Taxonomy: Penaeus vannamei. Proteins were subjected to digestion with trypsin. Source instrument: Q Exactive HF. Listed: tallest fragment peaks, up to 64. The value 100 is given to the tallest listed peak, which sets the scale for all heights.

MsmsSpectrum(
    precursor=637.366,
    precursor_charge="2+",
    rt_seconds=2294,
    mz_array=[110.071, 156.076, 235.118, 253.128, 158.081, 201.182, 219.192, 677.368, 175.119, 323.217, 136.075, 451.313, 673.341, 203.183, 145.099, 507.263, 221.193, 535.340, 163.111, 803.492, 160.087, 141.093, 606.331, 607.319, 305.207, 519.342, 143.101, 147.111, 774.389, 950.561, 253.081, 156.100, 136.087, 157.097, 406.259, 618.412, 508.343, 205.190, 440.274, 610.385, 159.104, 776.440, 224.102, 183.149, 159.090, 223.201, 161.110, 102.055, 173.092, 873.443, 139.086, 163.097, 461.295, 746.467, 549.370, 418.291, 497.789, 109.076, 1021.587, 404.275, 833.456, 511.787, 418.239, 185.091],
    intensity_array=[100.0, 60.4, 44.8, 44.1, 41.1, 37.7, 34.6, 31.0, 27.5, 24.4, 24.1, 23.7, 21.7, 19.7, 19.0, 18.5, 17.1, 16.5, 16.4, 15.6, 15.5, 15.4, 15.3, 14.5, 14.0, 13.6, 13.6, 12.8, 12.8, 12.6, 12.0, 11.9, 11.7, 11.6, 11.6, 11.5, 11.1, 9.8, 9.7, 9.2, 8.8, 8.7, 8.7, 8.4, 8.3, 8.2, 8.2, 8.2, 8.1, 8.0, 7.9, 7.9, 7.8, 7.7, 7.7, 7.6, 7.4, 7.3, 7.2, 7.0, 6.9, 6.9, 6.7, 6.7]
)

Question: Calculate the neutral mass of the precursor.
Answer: In daltons, 1272.717, from (m/z − 1.00728) × 2.

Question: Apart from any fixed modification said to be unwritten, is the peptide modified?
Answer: Yes. Modification list: an iTRAQ 8-plex tag on the N-terminus.

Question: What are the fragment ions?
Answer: 156.076 is y1 +H, 253.128 is y2 +P, 406.259 is b1 +(+304.21)-T, 519.342 is b2 +I, 618.412 is b3 +V, 746.467 is b4 +Q, 803.492 is b5 +G, 950.561 is b6 +F, 1021.587 is b7 +A, 235.118 is y2-H2O, 110.071 is imm(H)

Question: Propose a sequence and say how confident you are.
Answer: (+304.21)-TIVQGFAPH, almost certain

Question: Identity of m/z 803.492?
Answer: The ion at m/z 803.492 is b5, corresponding to the first 5 residues (TIVQG), charge 1+.